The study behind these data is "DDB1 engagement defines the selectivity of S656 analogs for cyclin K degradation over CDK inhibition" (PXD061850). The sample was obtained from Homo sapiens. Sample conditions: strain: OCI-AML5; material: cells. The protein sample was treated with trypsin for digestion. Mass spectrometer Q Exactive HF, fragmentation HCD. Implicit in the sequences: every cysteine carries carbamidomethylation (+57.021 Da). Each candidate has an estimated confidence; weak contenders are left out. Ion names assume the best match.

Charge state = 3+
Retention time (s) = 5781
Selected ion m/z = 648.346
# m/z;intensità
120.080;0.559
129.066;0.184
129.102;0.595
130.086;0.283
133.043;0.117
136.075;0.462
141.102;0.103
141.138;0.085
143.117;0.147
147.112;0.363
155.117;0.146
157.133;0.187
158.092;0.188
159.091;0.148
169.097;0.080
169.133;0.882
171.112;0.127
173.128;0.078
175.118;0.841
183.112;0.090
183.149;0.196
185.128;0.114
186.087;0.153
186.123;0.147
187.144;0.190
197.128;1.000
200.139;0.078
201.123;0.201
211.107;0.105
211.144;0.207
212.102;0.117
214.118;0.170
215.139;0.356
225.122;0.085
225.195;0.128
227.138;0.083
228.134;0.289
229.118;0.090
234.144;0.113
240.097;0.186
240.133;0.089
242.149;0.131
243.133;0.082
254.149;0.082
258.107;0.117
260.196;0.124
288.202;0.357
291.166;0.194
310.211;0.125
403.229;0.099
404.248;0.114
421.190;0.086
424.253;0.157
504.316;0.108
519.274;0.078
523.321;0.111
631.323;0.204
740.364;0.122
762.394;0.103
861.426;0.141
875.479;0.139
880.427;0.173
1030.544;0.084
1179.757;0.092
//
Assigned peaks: y_1+ (147.112), y_2+ (234.144), y_3+ (291.166), y_4+ (404.248), y_5+ (519.274), y_7+ (762.394), y_8+ (875.479), b_2+ (197.128), b_3+ (310.211), b_4+ (424.253), b_5+ (523.321), y_1-H2O+ (129.102), y_1-NH3+ (130.086), a_2+ (169.133), imm C(cam) (133.043)
Leading candidate: [+26.0157]-VALNVSCANLLDKDIGSK 90%
Mods: an acetaldehyde adduct on the N-terminus
Monoisotopic mass: 1942.0194 Da
Intensity explained: 34%
Bonds covered: 11 of 17
Protein: Copine-3 (CPNE3, O75131)
Residues: 9-26
Species: Homo sapiens